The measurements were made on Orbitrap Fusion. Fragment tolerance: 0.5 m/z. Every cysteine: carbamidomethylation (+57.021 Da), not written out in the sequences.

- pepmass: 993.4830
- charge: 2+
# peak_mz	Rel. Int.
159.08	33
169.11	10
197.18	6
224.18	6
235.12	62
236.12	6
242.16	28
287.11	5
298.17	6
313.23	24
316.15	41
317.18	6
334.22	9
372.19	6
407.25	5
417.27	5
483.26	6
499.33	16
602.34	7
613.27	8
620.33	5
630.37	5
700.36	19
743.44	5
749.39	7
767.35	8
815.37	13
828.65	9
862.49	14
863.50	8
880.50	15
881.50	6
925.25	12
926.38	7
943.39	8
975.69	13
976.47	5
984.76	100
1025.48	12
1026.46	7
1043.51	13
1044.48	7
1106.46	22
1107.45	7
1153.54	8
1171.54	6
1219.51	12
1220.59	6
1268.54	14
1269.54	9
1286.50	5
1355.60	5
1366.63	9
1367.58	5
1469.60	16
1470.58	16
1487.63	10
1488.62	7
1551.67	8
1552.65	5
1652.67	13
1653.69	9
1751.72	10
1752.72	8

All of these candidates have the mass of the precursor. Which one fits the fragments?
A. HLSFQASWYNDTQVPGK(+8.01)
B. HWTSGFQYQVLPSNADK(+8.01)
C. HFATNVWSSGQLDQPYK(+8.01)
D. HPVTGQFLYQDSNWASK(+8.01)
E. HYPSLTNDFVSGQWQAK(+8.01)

HPVTGQFLYQDSNWASK(+8.01), labeled D. b and y ions matched in the spectrum: 2 for A, 1 for B, 3 for C, 23 for D and 2 for E.

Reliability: 0.99
Identified fragments: 159.08 is Imm-W | 224.18 is y2-H2O | 235.12 is b2 | 242.16 is y2 | 313.23 is y3 | 316.15 is b3-H2O | 334.22 is b3 | 407.25 is a4 | 417.27 is b4-H2O | 499.33 is y4 | 602.34 is b6-H2O | 613.27 is y5 | 620.33 is b6 | 700.36 is y6 | 749.39 is b7-H2O | 767.35 is b7 | 815.37 is y7 | 862.49 is b8-H2O | 880.50 is b8 | 881.50 is b8 M+1 | 925.25 is y16++ | 943.39 is y8 | 984.76 is parent-H2O++ | 1025.48 is b9-H2O | 1043.51 is b9 | 1044.48 is b9 M+1 | 1106.46 is y9 | 1107.45 is y9 M+1 | 1153.54 is b10-H2O | 1171.54 is b10 | 1219.51 is y10 | 1220.59 is y10 M+1 | 1268.54 is b11-H2O | 1286.50 is b11 | 1355.60 is b12-H2O | 1366.63 is y11 | 1367.58 is y11 M+1 | 1469.60 is b13-H2O | 1470.58 is b13-H2O M+1 | 1487.63 is b13 | 1488.62 is b13 M+1 | 1551.67 is y13 | 1552.65 is y13 M+1 | 1652.67 is y14 | 1653.69 is y14 M+1 | 1751.72 is y15 | 1752.72 is y15 M+1